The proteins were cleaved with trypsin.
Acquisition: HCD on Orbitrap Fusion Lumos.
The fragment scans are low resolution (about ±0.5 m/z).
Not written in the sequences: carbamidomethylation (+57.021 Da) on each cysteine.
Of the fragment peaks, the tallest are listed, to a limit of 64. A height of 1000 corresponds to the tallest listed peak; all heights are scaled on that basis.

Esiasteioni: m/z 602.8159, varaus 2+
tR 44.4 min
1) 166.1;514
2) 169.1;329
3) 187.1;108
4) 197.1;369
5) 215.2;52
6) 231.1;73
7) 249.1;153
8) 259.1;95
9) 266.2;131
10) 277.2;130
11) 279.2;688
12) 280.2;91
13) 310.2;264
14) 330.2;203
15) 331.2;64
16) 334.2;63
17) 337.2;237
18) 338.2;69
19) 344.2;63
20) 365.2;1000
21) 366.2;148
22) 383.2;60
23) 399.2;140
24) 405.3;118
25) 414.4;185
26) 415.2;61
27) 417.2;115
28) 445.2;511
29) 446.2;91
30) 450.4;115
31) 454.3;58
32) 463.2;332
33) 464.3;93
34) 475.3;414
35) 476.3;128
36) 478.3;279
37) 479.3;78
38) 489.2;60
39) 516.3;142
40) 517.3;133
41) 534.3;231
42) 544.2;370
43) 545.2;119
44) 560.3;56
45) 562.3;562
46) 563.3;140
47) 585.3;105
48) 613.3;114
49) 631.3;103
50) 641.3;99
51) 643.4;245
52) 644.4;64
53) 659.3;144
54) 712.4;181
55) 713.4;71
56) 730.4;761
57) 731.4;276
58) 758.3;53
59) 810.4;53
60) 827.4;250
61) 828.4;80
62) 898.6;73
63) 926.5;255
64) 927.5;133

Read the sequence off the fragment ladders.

Converting the precursor at m/z 602.8159 (2+) to neutral mass gives 1203.617 Da.

y series read C-terminus first; origin at water plus a proton (19.018):
y1 166.1: +147.1 = F
y2 279.2: +113.1 = L/I
y4 475.3: +196.1 = tentatively P + V, order unknown
y6 643.4: +168.1 = tentatively A + P, order unknown
Going from the last y ion to the whole peptide (MH+): 561.2 = a gap, left open

b series from the N-terminal end, starting value H+ (1.007):
b2 277.2: +276.2 = tentatively E + F, or E + M(+15.99), or L/I + Y, order unknown
b 463.2: +186.0 = tentatively W, or A + D, or E + G, or S + V, order unknown
b 562.3: +99.1 = V
b 659.3: +97.0 = P
b 730.4: +71.1 = A
b 827.4: +97.0 = P
b 926.5: +99.1 = V
Step from the final b ion to the whole peptide (MH+ - H2O): 260.1 = tentatively E + M, or F + L/I, or L/I + M(+15.99), or P + Y, order unknown

These singly charged ions give only part of the sequence: {276.2}{186.0}VPAPVLF. L is written for L/I.

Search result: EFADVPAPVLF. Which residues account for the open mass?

Gap 276.2 -> EF (276.111)
Gap 186.0 -> AD (186.064)
Its calculated mass is 1203.618 Da, and the precursor gives 1203.617.

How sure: 99%
Assigned peaks: 166.1 (y1), 249.1 (a2), 259.1 (b2-H2O), 277.2 (b2), 279.2 (y2), 330.2 (b3-H2O), 445.2 (b4-H2O), 446.2 (b4-H2O+i), 463.2 (b4), 464.3 (b4+i), 475.3 (y4), 476.3 (y4+i), 534.3 (a5), 544.2 (b5-H2O), 545.2 (b5-H2O+i), 562.3 (b5), 563.3 (b5+i), 641.3 (b6-H2O), 643.4 (y6), 644.4 (y6+i), 659.3 (b6), 712.4 (b7-H2O), 730.4 (b7), 731.4 (b7+i), 810.4 (b8-NH3), 827.4 (b8), 828.4 (b8+i), 898.6 (a9), 926.5 (b9), 927.5 (b9+i)